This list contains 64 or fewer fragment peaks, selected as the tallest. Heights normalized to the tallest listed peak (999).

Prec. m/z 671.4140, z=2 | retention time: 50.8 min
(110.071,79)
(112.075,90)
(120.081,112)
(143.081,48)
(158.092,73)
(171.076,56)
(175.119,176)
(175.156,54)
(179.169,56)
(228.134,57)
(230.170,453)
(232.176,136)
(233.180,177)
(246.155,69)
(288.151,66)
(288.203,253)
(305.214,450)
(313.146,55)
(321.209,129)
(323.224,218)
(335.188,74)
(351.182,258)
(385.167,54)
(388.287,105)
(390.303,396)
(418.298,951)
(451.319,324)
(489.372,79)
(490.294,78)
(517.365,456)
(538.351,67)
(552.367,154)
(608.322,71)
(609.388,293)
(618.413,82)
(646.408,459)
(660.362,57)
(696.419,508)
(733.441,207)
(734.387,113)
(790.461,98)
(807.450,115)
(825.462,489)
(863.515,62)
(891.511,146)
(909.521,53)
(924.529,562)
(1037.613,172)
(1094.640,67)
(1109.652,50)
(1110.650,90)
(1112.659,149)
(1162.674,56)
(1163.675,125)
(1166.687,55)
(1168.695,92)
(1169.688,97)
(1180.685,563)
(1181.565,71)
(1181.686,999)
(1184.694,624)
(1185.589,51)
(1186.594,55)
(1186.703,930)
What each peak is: y1 +K(+304.21) at 451.319, y2 +T at 552.367, y3 +G at 609.388, y4 +S at 696.419, y5 +E at 825.462, y6 +V at 924.529, b1 +(+304.21)-L at 418.298, b2 +V at 517.365, b3 +E at 646.408, b4 +S at 733.441, b5 +G at 790.461, b6 +T at 891.511, y5-18 at 807.450, a1 at 390.303, a2 at 489.372, a3 at 618.413, a6 at 863.515, tag ion at 305.214
Candidates, best first: {"(+304.21)-LVESGTK(+304.21)": 0.99}
Monoisotopic mass: 1340.8161 Da
Mass error: -1.9 ppm
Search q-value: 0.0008
Residues whose order the peaks leave open: none

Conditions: Sample source (organism): Homo sapiens. The protein sample was treated with trypsin for digestion. Note that the data were acquired on Orbitrap Exploris 480 with HCD fragmentation.